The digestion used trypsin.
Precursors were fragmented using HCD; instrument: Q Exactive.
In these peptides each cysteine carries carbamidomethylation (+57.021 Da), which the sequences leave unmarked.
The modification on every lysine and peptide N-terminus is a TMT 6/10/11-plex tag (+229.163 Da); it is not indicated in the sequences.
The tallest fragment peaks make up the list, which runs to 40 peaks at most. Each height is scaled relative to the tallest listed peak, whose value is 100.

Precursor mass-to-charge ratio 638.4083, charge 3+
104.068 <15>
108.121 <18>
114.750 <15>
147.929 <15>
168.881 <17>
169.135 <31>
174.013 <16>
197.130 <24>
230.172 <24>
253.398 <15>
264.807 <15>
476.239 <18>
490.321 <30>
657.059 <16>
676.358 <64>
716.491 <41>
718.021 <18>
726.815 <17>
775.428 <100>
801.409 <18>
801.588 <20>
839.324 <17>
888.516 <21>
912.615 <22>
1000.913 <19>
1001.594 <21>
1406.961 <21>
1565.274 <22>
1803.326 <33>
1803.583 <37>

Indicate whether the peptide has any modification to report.
Modifications to report: none.

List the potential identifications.
1. DSMLVLLPVLLNK, probability 99%

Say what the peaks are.
- 230.172: tag ion
- 490.321: y2
- 676.358: b4
- 716.491: y4
- 775.428: b5
- 888.516: b6
- 912.615: y6
- 1001.594: b7

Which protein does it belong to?
Syntaxin-binding protein 3 (Stxbp3, Q60770, Mus musculus), residues 385 to 397.

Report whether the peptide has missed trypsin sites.
The peptide contains none.